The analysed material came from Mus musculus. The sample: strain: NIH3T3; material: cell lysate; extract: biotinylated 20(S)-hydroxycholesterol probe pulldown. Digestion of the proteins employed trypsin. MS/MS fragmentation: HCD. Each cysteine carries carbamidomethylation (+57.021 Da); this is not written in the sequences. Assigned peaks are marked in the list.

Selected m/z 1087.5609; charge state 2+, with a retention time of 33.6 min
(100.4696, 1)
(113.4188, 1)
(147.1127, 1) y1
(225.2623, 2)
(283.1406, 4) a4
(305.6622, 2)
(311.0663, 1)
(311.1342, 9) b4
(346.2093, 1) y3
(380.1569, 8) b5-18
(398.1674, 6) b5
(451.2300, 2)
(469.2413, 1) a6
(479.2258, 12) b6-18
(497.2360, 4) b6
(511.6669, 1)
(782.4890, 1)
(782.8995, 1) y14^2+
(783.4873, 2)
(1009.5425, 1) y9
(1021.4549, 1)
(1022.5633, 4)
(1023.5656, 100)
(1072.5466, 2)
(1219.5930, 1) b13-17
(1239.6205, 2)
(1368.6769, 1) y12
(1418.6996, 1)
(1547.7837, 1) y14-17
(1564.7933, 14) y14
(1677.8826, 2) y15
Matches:
#1 [-17.0265]-QAGASVLPVETEAQEHVVAQK	highly likely
Theoretical neutral mass: 2173.1015 Da
Explained intensity: 36%
Cleavages seen: 8 of 20
Taxon: Mus musculus
Precursor neutral mass: 2173.107 Da